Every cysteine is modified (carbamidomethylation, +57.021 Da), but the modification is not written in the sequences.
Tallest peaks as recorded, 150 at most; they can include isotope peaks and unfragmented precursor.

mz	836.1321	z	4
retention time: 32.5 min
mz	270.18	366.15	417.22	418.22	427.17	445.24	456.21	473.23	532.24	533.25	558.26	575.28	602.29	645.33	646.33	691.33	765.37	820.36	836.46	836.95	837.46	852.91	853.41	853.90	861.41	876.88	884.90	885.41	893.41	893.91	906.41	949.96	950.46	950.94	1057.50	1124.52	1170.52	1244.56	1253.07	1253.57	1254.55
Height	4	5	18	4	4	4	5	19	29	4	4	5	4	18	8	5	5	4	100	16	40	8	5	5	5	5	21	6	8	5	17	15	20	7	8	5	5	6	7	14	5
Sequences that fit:
  ATSNVFAM(+15.99)FDQSQIQEFKEAFNM(+15.99)IDQNR, 0.90
Formula: C144H217N39O49S2; Bond coverage: 11 of 27; Precursor neutral mass: 3340.499 Da; Residues the ladder does not order: A1-V5, F6-A7, M8-Q11, S12-Q13, Q15-K18, A20-F21, N22-M23, Q26-R28
What each peak is:
y4	532.24
y14-NH3²⁺	884.90
y15²⁺ M+1	950.46
b5	473.23
y3	417.22
y5	645.33
y7	906.41
y15²⁺	949.96
y10	1253.57
y17²⁺	1057.50
y5 M+1	646.33
y14²⁺	893.41
y9	1124.52
int. FAM(+15.99)	366.15
y14-CH4SO²⁺	861.41
y19-NH3²⁺	1170.52
b7	691.33
y14²⁺ M+1	893.91
b5-NH3	456.21
b8-H2O	820.36
y4 M+1	533.25
y3 M+1	418.22
b6-H2O	602.29
a5	445.24

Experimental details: Origin (species): Homo sapiens. The sample: material: cell-derived xenograft tumor; extract: HA-agarose immunoprecipitate, tryptic digest. The protease used was trypsin. Note that the data were acquired on Q Exactive HF with HCD fragmentation.